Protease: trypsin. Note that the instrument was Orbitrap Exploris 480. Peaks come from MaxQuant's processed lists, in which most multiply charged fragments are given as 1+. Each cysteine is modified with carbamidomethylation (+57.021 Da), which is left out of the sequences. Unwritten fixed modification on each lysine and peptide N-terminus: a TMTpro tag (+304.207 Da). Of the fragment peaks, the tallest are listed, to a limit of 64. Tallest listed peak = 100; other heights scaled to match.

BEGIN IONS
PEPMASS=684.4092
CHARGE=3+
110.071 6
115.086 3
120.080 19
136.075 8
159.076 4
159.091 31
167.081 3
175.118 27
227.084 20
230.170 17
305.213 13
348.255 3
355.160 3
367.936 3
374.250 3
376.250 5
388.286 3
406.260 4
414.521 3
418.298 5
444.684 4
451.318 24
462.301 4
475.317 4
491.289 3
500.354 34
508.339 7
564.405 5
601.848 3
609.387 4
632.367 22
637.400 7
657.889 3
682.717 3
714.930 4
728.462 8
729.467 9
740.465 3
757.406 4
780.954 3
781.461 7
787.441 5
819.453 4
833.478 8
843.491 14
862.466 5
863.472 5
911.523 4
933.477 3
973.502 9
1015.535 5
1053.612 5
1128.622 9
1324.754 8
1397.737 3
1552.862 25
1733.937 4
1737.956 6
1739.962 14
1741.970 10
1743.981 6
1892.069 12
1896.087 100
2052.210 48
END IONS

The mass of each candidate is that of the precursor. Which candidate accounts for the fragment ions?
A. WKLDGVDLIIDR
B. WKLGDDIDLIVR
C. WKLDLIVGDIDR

WKLGDDIDLIVR (B). Matched b and y ion counts: 7 for A, 9 for B and 7 for C.

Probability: 0.99
Marked peaks: W immonium (159.09), y1 (175.12), intact tag (305.21), b2++ (462.30), b1 (491.29), y4 (500.35), y6 (728.46), y11++ (780.95), y7 (843.49), y9 (1015.54), y10 (1128.62)